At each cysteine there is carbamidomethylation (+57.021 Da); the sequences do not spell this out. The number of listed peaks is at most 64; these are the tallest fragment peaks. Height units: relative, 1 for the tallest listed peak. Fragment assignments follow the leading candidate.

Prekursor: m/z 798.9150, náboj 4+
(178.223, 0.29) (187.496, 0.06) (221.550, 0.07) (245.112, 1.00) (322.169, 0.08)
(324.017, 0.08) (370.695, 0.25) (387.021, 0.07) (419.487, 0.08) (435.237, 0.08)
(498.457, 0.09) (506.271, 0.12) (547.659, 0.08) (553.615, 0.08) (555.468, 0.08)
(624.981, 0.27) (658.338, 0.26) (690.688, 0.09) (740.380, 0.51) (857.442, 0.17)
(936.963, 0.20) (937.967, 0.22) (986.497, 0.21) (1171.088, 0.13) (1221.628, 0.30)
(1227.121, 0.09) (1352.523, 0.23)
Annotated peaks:
435.24	y3
506.27	y4
322.17	y5^2+
740.38	y6
370.70	y6^2+
1221.63	y11
857.44	b9
553.62	b17^3+
936.96	b19^2+
624.98	b19^3+
986.50	b20^2+
1227.12	b25^2+
Best candidate: VAGRTDTGVHATGQVAHVDVPAEALPHAYPR
Match confidence: 90%
Alternatives: -
Mods: none
Precursor error: +2.6 ppm
Matched intensity: 46%
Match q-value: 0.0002
Source protein: tRNA pseudouridine synthase A (truA, I7FGI9)
Residues: 67-97
Species: Mycolicibacterium smegmatis
Precursor neutral mass: 3191.631 Da

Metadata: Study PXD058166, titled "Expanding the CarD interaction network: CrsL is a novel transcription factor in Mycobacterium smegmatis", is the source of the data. Source species: Mycolicibacterium smegmatis. Conditions of this sample: material: cells; genotype: wild type (untagged); time: stationary phase (24 h); medium: Middlebrook 7H9 with 0.2% glycerol and 0.05% Tween 80; extract: anti-FLAG immunoprecipitation eluate. Proteins were subjected to digestion with trypsin. Acquisition details: instrument Orbitrap Fusion Lumos, fragmentation HCD.